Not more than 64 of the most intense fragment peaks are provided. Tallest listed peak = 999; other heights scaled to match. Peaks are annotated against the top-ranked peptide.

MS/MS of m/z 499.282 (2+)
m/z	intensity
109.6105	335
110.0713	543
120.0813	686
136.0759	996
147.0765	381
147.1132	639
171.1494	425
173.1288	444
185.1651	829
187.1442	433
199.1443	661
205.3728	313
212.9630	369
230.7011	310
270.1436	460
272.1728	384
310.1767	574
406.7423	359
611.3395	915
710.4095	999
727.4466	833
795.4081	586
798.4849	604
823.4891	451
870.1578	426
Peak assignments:
| m/z | ion |
|---|---|
| 147.1132 | y1 |
| 310.1767 | y2 |
| 611.3395 | y5 |
| 710.4095 | y6 |
| 823.4891 | y7 |
| 270.1436 | b3-H2O |
| 147.0765 | a2 |
| 136.0759 | Y immonium |
Proposed peptide: SSLVTSLYK [high, 99%]
Modified residues: none; Intensity explained: 39%; Bonds covered: 5 of 8; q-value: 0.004; Taxon: Mus musculus; Observed mass: 996.549 Da

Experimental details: In terms of species, the sample is from Mus musculus. Protease: trypsin. Spectra were acquired by HCD fragmentation; the instrument was Orbitrap Exploris 480.